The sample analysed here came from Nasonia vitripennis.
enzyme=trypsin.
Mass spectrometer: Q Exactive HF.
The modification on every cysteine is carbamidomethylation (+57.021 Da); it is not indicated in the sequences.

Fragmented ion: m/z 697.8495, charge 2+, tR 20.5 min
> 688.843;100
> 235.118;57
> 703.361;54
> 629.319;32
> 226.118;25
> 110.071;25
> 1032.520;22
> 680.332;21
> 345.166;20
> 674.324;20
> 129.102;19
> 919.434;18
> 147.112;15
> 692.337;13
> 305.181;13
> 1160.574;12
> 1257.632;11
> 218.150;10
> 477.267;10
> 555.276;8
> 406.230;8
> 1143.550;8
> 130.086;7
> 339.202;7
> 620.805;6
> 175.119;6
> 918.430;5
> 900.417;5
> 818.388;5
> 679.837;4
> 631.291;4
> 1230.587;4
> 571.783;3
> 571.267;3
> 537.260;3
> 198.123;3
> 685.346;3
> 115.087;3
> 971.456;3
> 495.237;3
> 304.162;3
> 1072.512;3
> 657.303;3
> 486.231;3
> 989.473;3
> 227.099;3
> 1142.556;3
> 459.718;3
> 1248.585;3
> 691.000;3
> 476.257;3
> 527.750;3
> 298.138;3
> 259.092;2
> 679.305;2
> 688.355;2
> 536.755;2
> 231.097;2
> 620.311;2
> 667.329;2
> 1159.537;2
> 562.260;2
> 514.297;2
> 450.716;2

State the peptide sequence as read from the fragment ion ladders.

The precursor, m/z 697.8495 with charge state 2+, has neutral mass 1393.684 Da.

y ladder from the C-terminus, baseline water + proton = 19.018:
y1 147.112: +128.094 = K
y2 218.150: +71.038 = A
y3 305.181: +87.031 = S
y4 406.230: +101.049 = T
y5 477.267: +71.037 = A
y7 703.361: +226.094 = maybe E + P; order not shown
y8 818.388: +115.027 = D
y9 919.434: +101.046 = T
y10 1032.520: +113.086 = L/I
y11 1160.574: +128.054 = Q
y12 1257.632: +97.058 = P
From the last y ion to the intact peptide (MH+): 137.06 = H

b series (read from the N-terminus; start 1.007, a proton):
b2 235.118: +234.111 = maybe A + Y, or F + S, or H + P; order not shown
b4 476.257: +241.139 = maybe L/I + Q; order not shown
b6 692.337: +216.080 = maybe D + T, or E + S; order not shown
b8 918.430: +226.093 = maybe E + P; order not shown
b9 989.473: +71.043 = A
b 1248.585: +259.112 = maybe C(+57.02) + V, or M + Q; order not shown
The whole peptide (MH+ - H2O) lies 128.10 above the last b ion, matching K

These steps get as far as HPQLTD[gap 226.093]ATSAK, leaving the gaps open. L stands for leucine or isoleucine, which have the same mass.

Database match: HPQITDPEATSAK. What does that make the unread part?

The gap of 226.093 is PE, calculated 226.095.
Its calculated mass is 1393.684 Da, and the precursor gives 1393.684.

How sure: firm
Interpreted peaks: 147.112 (y1+ +K), 218.150 (y2+ +A), 305.181 (y3+ +S), 406.230 (y4+ +T), 477.267 (y5+ +A), 703.361 (y7+ +PE), 818.388 (y8+ +D), 919.434 (y9+ +T), 1032.520 (y10+ +I), 1160.574 (y11+ +Q), 1257.632 (y12+ +P), 629.319 (y12++), 235.118 (b2+ +HP), 476.257 (b4+ +QI), 692.337 (b6+ +TD), 918.430 (b8+ +PE), 459.718 (b8++), 989.473 (b9+ +A), 495.237 (b9++), 1248.585 (b12+ +TSA), 129.102 (y1-H2O+), 130.086 (y1-NH3+), 685.346 (y7-H2O+), 1143.550 (y11-NH3+), 571.783 (y11-H2O++), 620.311 (y12-H2O++), 620.805 (y12-NH3++), 345.166 (b3-H2O+), 674.324 (b6-H2O+), 900.417 (b8-H2O+), 450.716 (b8-H2O++), 971.456 (b9-H2O+), 486.231 (b9-H2O++), 1072.512 (b10-H2O+), 536.755 (b10-H2O++), 1159.537 (b11-H2O+), 688.843 (precursor-H2O++), 198.123 (int(PQ-CO)), 226.118 (int(PQ)), 298.138 (int(PEA)), 339.202 (int(PQI)), 555.276 (int(PQITD)), 110.071 (immonium H)